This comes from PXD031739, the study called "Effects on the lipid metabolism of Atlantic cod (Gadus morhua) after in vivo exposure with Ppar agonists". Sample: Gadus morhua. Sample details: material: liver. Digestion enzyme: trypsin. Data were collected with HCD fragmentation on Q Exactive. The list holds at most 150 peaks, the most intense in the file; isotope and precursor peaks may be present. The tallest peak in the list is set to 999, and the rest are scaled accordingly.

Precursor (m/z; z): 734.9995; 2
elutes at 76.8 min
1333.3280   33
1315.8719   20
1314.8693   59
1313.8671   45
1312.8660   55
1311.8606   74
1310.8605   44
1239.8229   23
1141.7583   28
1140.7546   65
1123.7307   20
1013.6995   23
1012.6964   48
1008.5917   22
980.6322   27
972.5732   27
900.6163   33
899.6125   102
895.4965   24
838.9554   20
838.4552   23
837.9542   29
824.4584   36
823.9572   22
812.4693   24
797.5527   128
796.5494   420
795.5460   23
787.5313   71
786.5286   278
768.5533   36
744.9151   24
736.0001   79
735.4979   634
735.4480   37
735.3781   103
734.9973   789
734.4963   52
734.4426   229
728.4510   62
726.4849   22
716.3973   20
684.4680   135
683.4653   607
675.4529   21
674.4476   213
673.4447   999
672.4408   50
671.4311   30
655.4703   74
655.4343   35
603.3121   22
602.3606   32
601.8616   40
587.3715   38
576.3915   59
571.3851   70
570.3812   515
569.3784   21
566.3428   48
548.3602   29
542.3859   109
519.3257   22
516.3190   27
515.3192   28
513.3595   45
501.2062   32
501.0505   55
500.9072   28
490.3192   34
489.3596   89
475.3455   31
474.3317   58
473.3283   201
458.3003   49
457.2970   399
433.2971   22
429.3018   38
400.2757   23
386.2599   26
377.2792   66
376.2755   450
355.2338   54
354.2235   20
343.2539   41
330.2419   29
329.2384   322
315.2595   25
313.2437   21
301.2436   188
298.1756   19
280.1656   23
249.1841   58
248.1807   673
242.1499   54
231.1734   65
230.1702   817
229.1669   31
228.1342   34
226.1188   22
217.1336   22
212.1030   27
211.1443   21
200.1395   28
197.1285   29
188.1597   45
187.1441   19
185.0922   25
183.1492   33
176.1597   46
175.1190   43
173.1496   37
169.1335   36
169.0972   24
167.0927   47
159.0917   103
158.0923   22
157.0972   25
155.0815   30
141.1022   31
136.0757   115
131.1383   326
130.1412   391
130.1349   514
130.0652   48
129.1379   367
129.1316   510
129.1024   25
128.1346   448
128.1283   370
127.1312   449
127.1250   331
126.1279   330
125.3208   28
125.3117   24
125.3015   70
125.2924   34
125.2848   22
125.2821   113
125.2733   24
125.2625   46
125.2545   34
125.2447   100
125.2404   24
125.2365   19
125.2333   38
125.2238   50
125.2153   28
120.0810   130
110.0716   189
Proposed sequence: [TMT6plex]-VQLIIPSIK[TMT6plex] - 99%
Modified residues: a TMT 6/10/11-plex tag on the N-terminus and a TMT 6/10/11-plex tag on K9
Elemental formula: C64[13C]8H127N13[15N]2O16
Monoisotopic mass: 1467.9794 Da
Error: +3.4 ppm
Explained intensity: 72%
Cleavages seen: 8 of 8
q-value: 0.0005
Measured neutral mass: 1467.984 Da
Annotated peaks: 673.4447 -> y4 | 230.1702 -> cleaved tag | 734.9973 -> parent^2 | 735.4979 -> parent^2 isotope | 683.4653 -> b4 | 570.3812 -> b3 | 130.1349 -> tag reporter | 129.1316 -> tag reporter | 376.2755 -> y1 | 127.1312 -> tag reporter | 128.1346 -> tag reporter | 796.5494 -> b5 | 457.2970 -> b2 | 130.1412 -> tag reporter | 128.1283 -> tag reporter | 129.1379 -> tag reporter | 127.1250 -> tag reporter | 126.1279 -> tag reporter | 131.1383 -> tag reporter | 329.2384 -> b1 | 786.5286 -> y5 | 674.4476 -> y4 isotope | 301.2436 -> a1 | 684.4680 -> b4 isotope | 797.5527 -> b5 isotope | 542.3859 -> a3 | 899.6125 -> y6 | 489.3596 -> y2 | 736.0001 -> parent^2 2nd isotope | 655.4703 -> a4 | 787.5313 -> y5 isotope | 571.3851 -> b3 isotope | 377.2792 -> y1 isotope | 231.1734 -> cleaved tag isotope | 1140.7546 -> y8 | 576.3915 -> y3 | 242.1499 -> int. QL | 355.2338 -> int. QLI | 458.3003 -> b2 isotope | 1012.6964 -> y7 | 429.3018 -> a2 | 768.5533 -> a5 | 655.4343 -> y4-H2O | 183.1492 -> int. IP-CO | 900.6163 -> y6 isotope | 330.2419 -> b1 isotope | 1141.7583 -> y8 isotope | 980.6322 -> b7 | 157.0972 -> int. PS-CO | 185.0922 -> int. PS | 1013.6995 -> y7 isotope | 280.1656 -> int. IPS-H2O | 726.4849 -> parent-NH3^2 | 211.1443 -> int. IP | 675.4529 -> y4 2nd isotope | 1123.7307 -> y8-NH3 | 298.1756 -> int. IPS